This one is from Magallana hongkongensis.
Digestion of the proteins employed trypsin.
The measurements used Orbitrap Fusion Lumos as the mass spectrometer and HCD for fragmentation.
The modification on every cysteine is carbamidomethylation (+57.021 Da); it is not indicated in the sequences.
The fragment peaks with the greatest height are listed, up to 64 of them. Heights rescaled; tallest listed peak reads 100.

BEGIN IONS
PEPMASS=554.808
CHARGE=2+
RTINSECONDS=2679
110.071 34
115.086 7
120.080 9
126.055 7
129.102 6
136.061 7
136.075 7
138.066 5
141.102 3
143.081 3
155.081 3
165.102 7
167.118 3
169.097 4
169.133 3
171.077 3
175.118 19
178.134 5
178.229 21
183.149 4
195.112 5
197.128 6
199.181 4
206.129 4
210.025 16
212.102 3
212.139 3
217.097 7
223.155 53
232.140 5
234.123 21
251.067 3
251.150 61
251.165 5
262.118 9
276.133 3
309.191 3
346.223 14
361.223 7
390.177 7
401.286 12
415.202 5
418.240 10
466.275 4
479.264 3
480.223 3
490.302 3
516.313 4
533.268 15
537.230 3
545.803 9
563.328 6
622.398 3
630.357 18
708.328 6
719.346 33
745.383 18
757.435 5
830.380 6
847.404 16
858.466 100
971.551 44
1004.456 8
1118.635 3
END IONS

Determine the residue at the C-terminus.
Arginine (R)

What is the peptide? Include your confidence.
HLLDNDLIR [0.99]

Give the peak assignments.
y1+ (175.12) | y3+ (401.29) | y4+ (516.31) | y5+ (630.36) | y6+ (745.38) | y7+ (858.47) | y8+ (971.55) | b2+ (251.15) | b4+ (479.26) | b6+ (708.33) | b3-H2O+ (346.22) | a2+ (223.16) | prec-H2O++ (545.80) | immonium H (110.07)

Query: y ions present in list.
y1, y3, y4, y5, y6, y7 and y8.